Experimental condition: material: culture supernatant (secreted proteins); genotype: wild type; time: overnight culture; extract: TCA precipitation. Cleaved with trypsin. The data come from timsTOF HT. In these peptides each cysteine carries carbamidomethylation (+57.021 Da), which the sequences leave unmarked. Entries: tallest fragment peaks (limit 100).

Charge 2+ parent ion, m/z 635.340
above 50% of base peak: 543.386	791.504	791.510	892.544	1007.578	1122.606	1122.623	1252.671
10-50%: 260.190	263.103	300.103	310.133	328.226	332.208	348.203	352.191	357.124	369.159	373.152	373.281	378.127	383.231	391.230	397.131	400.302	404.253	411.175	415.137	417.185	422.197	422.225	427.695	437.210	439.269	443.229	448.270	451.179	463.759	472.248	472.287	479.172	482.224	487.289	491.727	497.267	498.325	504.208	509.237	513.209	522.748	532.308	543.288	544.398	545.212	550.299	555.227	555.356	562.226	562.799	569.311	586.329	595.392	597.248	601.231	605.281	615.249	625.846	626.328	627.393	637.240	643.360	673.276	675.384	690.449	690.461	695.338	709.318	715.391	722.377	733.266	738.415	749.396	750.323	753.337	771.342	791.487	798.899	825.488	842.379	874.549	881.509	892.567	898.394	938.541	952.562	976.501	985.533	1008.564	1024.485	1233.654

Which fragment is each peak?
b2 = 263.103, y3 = 373.281, b3 = 378.127, a4 = 451.179, b4 = 479.172, y5 = 543.386, p-H2O^2 = 626.328, y6 = 690.449, y7 = 791.504, y8-H2O = 874.549, y8 = 892.544, y9 = 1007.578, y10 = 1122.606

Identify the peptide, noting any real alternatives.
FDDTTFGIIIK
Conf.: very high

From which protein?
DUF695 domain-containing protein (D1632_15400, A0A3M7LAE1), residues 123 to 133.